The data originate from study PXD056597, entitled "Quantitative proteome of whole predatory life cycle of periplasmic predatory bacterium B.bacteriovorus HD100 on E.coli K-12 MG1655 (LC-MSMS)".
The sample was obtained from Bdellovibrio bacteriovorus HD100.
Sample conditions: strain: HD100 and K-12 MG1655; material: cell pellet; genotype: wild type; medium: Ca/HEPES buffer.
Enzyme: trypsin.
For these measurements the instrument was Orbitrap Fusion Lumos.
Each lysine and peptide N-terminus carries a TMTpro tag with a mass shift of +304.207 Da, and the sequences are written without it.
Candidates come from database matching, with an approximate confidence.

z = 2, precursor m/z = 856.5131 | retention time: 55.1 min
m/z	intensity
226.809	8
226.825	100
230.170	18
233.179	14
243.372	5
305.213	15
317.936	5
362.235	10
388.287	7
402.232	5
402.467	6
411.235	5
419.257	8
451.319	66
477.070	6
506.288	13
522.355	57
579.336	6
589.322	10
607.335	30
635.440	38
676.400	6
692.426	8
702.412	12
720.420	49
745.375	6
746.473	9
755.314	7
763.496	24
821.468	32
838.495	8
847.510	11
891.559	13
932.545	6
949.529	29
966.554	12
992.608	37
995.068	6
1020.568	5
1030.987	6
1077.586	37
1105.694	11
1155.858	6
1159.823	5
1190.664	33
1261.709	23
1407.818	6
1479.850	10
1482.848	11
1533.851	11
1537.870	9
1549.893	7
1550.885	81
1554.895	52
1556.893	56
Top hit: GGSTITQQLAK - 99%
Precursor error: -0.5 ppm; Intensity explained: 53%; Backbone bonds with an ion: 10 of 10; Species: Bdellovibrio bacteriovorus; Precursor neutral mass: 1711.012 Da
What each peak is:
226.809	8	unassigned
226.825	100	unassigned
230.170	18	unassigned
233.179	14	unassigned
243.372	5	unassigned
305.213	15	cleaved tag
317.936	5	unassigned
362.235	10	b1
388.287	7	unassigned
402.232	5	unassigned
402.467	6	unassigned
411.235	5	unassigned
419.257	8	b2
451.319	66	y1
477.070	6	unassigned
506.288	13	b3
522.355	57	y2
579.336	6	unassigned
589.322	10	b4-H2O
607.335	30	b4
635.440	38	y3
676.400	6	unassigned
692.426	8	a5
702.412	12	b5-H2O
720.420	49	b5
745.375	6	unassigned
746.473	9	y4-NH3
755.314	7	unassigned
763.496	24	y4
821.468	32	b6
838.495	8	unassigned
847.510	11	prec-H2O 2+
891.559	13	y5
932.545	6	unassigned
949.529	29	b7
966.554	12	unassigned
992.608	37	y6
995.068	6	unassigned
1020.568	5	unassigned
1030.987	6	unassigned
1077.586	37	b8
1105.694	11	y7
1155.858	6	unassigned
1159.823	5	unassigned
1190.664	33	b9
1261.709	23	b10
1407.818	6	unassigned
1479.850	10	unassigned
1482.848	11	unassigned
1533.851	11	unassigned
1537.870	9	unassigned
1549.893	7	unassigned
1550.885	81	unassigned
1554.895	52	unassigned
1556.893	56	unassigned